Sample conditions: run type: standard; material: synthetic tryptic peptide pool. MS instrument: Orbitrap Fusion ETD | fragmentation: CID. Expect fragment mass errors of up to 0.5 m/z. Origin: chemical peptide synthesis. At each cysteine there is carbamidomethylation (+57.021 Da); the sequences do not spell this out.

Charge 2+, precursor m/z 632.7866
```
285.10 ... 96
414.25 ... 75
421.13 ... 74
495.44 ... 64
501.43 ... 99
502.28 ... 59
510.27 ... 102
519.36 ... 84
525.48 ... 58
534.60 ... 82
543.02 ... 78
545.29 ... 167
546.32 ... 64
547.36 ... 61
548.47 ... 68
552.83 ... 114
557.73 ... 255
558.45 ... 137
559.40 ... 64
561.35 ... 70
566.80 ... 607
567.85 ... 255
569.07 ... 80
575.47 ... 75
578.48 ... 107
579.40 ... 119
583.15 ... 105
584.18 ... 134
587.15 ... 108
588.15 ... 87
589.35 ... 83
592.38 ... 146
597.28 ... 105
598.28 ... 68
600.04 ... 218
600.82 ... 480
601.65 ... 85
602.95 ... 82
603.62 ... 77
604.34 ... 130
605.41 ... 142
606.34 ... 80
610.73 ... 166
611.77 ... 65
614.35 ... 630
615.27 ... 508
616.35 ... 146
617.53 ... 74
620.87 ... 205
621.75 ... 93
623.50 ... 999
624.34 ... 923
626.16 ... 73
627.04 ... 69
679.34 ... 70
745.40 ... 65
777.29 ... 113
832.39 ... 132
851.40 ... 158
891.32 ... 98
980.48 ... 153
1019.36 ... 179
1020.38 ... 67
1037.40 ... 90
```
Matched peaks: 623.50 prec-H2O 2+ | 614.35 b5 | 566.80 b9 2+ | 1019.36 b8 | 851.40 y7 | 980.48 y8 | 777.29 b6 | 891.32 b7 | 285.10 b2 | 414.25 b3 | 1020.38 b8 isotope
Best candidate: M[Oxidation]HEEAYNKLN [high]
PTMs: oxidation on M1
Mass error: +2.6 ppm
Share of listed intensity explained: 31%
Residues the ladder does not order: M1-H2, E4-A5